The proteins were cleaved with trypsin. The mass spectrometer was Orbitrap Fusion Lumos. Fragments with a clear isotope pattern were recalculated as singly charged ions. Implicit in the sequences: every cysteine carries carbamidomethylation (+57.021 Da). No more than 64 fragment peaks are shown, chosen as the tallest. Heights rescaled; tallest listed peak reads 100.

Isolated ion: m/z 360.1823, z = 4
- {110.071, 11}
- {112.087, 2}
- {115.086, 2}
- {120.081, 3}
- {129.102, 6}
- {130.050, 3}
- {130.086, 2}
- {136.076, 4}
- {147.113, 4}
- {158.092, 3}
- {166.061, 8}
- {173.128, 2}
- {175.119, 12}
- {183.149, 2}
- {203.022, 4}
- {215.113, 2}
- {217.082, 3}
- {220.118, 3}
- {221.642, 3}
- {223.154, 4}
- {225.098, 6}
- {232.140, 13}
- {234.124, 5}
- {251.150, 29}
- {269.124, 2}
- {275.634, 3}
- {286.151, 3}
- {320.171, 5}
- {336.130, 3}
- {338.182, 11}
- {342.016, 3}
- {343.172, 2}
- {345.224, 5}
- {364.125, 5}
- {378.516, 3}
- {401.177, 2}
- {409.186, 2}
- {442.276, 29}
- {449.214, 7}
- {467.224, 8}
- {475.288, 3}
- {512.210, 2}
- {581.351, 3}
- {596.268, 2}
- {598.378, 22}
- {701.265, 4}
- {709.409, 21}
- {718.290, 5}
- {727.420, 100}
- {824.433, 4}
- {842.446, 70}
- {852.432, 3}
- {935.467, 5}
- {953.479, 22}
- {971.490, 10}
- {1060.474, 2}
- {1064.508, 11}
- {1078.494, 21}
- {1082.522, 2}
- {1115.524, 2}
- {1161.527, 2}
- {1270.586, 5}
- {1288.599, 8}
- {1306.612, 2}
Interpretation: IHSEEDERPIGR
Reliability: 0.99
Molecular formula: C59H96N20O22; Precursor error: -0.5 ppm; Share of listed intensity explained: 74%; Bonds covered: 10 of 11; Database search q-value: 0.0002; Measured neutral mass: 1436.700 Da
Peak identities: [(110.071, "immonium H"), (112.087, "immonium R-NH3"), (158.092, "y1-NH3"), (175.119, "y1"), (215.113, "y2-NH3"), (217.082, "int(SE)"), (221.642, "y4++"), (223.154, "a2"), (225.098, "int(HS)"), (232.140, "y2"), (251.150, "b2"), (286.151, "int(ER)"), (320.171, "b3-H2O"), (338.182, "b3"), (345.224, "y3"), (401.177, "int(DER)"), (442.276, "y4"), (449.214, "b4-H2O"), (467.224, "b4"), (581.351, "y5-NH3"), (596.268, "b5"), (598.378, "y5"), (709.409, "y6-H2O"), (727.420, "y6"), (824.433, "y7-H2O"), (842.446, "y7"), (953.479, "y8-H2O"), (971.490, "y8"), (1082.522, "y9-H2O"), (1306.612, "y11-H2O")]